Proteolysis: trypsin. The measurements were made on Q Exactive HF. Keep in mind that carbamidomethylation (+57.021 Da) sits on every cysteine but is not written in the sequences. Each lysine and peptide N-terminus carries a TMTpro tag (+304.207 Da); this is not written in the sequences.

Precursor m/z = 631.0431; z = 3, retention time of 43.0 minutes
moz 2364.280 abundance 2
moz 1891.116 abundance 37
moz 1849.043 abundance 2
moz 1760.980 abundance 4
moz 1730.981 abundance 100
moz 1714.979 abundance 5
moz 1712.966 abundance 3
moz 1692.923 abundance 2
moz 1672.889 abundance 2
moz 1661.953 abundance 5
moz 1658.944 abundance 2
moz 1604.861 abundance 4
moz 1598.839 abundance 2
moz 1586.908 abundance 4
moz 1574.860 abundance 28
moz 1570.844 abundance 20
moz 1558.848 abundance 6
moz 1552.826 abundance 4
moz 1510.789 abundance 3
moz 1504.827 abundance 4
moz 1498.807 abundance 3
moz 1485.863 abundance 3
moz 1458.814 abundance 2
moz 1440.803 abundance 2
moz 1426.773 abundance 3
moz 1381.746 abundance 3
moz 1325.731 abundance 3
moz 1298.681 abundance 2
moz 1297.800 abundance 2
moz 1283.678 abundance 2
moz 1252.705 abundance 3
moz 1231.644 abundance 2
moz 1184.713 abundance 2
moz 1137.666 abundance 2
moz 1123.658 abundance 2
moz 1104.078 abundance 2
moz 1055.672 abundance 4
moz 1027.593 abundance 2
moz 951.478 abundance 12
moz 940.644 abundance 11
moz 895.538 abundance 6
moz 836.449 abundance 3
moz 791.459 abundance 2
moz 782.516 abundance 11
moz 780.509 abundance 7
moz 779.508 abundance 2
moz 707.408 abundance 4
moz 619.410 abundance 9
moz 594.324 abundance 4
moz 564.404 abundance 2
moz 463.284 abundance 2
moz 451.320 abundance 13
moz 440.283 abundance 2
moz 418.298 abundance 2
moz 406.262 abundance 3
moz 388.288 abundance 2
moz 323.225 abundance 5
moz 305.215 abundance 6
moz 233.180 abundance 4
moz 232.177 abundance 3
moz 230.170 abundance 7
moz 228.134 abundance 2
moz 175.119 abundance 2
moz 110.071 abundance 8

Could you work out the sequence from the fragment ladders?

The neutral mass is 1890.107 Da for the 3+ precursor at m/z 631.0431.

From the C-terminus, the y series, with water plus one proton (19.018) as its origin:
y1 451.320: +432.302 = K(+304.21)
y3 940.644: +489.324 = possibly G + K(+304.21)
y4 1055.672: +115.028 = D
y5 1184.713: +129.041 = E
y6 1297.800: +113.087 = L/I
y8 1485.863: +188.063 = possibly G + M, or S + T
Mass difference, last y ion to MH+: 405.25 = T with the terminal +304.21

b series, N-terminal residue first, counted from a proton (1.007):
b1 406.262: +405.255 = T with the terminal +304.21
b2 463.284: +57.022 = G
b3 594.324: +131.040 = M
b4 707.408: +113.084 = L/I
b5 836.449: +129.041 = E
b6 951.478: +115.029 = D
b8 1440.803: +489.325 = possibly G + K(+304.21)
Step from the final b ion to the whole peptide (MH+ - H2O): 432.30 = K(+304.21)

These singly charged ions give only part of the sequence: TGMLED[gap 489.325]K. Leu and Ile weigh the same, so both are written L.

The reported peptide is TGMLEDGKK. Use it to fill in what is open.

489.325 Da is GK[TMTpro], whose residues add up to 489.324.
Calculated mass 1890.107 Da; observed 1890.107 Da.

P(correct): 99%
Matched peaks: 305.215 [cleaved tag], 406.262 [b1], 451.320 [y1], 463.284 [b2], 594.324 [b3], 707.408 [b4], 836.449 [b5], 940.644 [y3], 951.478 [b6], 1055.672 [y4], 1184.713 [y5], 1297.800 [y6], 1440.803 [b8], 1485.863 [y8], 1891.116 [p]